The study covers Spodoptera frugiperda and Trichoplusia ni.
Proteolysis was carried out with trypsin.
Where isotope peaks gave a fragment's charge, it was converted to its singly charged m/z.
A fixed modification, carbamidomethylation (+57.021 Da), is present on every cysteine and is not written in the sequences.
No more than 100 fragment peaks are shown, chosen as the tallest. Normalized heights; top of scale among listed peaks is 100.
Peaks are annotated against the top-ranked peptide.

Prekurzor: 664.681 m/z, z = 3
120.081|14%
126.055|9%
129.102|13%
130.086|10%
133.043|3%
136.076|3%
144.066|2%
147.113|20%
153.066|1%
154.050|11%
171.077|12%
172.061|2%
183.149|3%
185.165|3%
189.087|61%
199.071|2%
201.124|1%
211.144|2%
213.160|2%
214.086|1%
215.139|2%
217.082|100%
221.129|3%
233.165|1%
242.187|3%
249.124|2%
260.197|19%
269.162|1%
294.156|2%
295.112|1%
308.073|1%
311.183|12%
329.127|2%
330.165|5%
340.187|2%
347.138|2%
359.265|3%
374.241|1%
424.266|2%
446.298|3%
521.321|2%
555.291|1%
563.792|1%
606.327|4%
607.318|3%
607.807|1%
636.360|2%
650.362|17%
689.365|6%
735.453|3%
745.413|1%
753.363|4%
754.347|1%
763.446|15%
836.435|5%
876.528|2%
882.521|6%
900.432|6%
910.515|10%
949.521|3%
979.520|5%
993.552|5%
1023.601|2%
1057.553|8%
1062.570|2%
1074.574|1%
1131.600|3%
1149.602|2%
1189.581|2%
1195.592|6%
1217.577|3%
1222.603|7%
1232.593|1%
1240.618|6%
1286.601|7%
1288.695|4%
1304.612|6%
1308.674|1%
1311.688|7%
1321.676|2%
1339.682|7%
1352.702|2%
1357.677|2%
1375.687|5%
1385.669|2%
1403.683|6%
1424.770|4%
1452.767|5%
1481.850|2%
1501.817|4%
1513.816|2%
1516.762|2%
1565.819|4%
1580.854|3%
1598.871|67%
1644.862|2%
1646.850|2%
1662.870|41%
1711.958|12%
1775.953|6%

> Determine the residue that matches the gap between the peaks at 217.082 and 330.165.
They sit 113.083 apart, and that matches leucine or isoleucine (L/I) (residue mass 113.084).

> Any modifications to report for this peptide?
Affirmative: oxidation on M12.

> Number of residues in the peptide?
A total of 17 residues.

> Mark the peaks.
* 217.082 = b2+
* 1598.871 = y14-CH4SO+
* 189.087 = a2+
* 1662.870 = y14+
* 147.113 = y1+
* 260.197 = y2+
* 650.362 = internal-PGRPLE
* 120.081 = F immonium
* 129.102 = y1-H2O+
* 1711.958 = y15-CH4SO+
* 311.183 = internal-PGR
* 130.086 = y1-NH3+
* 900.432 = y7+
* 1775.953 = y15+
* 689.365 = y6-CH4SO+
* 979.520 = b9+
* 330.165 = b3+
* 836.435 = y7-CH4SO+
* 1501.817 = y13-CH4SO+
* 606.327 = y5+
* 1565.819 = y13+
* 1288.695 = y11-CH4SO+
* 753.363 = y6+
* 183.149 = internal-LP-CO
* 446.298 = y4+
* 242.187 = y2-H2O+
* 949.521 = y8-CH4SO+
* 133.043 = C(cam) immonium
* 359.265 = y3+
* 185.165 = internal-VL-CO
* 329.127 = internal-CSV-H2O
* 1352.702 = y11+
* 521.321 = internal-PGRPL
* 211.144 = internal-LP
* 1644.862 = y14-H2O+
* 424.266 = internal-LPGR
* 199.071 = b2-H2O+
* 215.139 = y4-NH3++
* 340.187 = internal-ELP
* 347.138 = internal-CSV
* 213.160 = internal-VL
* 308.073 = internal-M(ox)C
* 295.112 = internal-FM(ox)

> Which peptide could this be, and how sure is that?
SELPGRPLELFM(ox)CSVLK (high)